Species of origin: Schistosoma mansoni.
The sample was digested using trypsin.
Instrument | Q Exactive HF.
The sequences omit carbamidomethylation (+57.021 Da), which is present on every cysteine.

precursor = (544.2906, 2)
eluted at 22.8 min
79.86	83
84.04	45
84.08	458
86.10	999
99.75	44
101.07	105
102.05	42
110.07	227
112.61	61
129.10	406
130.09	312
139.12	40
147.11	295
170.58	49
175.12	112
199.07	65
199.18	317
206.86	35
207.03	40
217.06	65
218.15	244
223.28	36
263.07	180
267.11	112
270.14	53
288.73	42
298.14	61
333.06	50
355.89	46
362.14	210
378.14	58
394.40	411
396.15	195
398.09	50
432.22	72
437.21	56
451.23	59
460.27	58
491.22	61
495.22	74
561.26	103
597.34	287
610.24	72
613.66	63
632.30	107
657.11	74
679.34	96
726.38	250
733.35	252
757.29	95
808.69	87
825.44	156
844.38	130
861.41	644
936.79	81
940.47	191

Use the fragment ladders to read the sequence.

The neutral mass is 1086.567 Da for the 2+ precursor at m/z 544.2906.

Start at 19.018 (water plus a proton) and follow the y series from the C-terminus:
y1 175.12: +156.10 = R
y3 432.22: +257.10 = a gap that could be A + W, or C(+57.02) + P, or E + Q
y4 561.26: +129.04 = E
y5 632.30: +71.04 = A
y6 733.35: +101.05 = T
y7 861.41: +128.06 = Q
From the last y ion to the whole peptide (MH+): 226.16 = tentatively L/I + L/I

The steps fix (226.16 Da)QTAE(257.10 Da)R, where a mass stands for residues that they leave open.

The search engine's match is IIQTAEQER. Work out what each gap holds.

226.16 = II (calculated 226.168)
257.10 = QE (calculated 257.101)
Peptide mass: 1086.567 Da (calculated).

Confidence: 0.99
Assigned peaks:
- immonium E-H2O, 84.04
- immonium L/I, 86.10
- immonium Q, 101.07
- immonium E, 102.05
- y1, 175.12
- a2, 199.18
- y3, 432.22
- y4, 561.26
- y5, 632.30
- y6, 733.35
- y7-NH3, 844.38
- y7, 861.41
Further peaks fit a co-eluting peptide: M[Oxidation]DVEHEIAK/2 at m/z 544.26, with y1 147.11, y2 218.15, b2 263.07, b3 362.14, y4 460.27, y5 597.34, y6 726.38, b6 757.29, y8 940.47